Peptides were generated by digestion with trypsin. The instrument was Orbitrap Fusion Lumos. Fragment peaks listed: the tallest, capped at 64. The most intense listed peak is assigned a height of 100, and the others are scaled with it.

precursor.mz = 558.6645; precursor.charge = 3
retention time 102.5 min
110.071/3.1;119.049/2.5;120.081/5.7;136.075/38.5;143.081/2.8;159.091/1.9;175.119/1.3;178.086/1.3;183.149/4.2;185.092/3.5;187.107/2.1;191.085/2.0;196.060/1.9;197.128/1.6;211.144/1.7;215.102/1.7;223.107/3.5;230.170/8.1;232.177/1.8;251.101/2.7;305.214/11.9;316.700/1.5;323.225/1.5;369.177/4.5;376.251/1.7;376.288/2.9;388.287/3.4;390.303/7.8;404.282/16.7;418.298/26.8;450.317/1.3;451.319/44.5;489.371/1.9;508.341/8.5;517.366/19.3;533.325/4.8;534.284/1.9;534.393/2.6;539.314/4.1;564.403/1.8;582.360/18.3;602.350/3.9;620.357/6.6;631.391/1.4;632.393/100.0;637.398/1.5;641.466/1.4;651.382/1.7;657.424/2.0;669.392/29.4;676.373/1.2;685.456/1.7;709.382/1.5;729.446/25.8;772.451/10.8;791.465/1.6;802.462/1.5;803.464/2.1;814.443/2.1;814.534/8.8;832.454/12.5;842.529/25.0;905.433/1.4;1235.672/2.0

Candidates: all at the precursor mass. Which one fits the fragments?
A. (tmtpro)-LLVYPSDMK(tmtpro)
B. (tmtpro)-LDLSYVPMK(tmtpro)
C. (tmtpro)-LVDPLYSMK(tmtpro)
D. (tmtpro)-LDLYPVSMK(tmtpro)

Select C ((tmtpro)-LVDPLYSMK(tmtpro)). The b and y ion matches total 3 for A, 4 for B, 9 for C and 5 for D.

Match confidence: very high
Explained peaks: 136.08 imm Y | 183.15 int. PL-CO | 187.11 int. VD-CO | 211.14 int. PL | 215.10 int. VD | 223.11 int. YS-CO | 251.10 int. YS | 305.21 intact tag | 390.30 a1 | 418.30 b1 | 451.32 y1 | 489.37 a2 | 517.37 b2 | 582.36 y2 | 632.39 b3 | 651.38 y3-H2O | 669.39 y3 | 729.45 b4 | 814.44 y4-H2O | 814.53 a5 | 832.45 y4 | 842.53 b5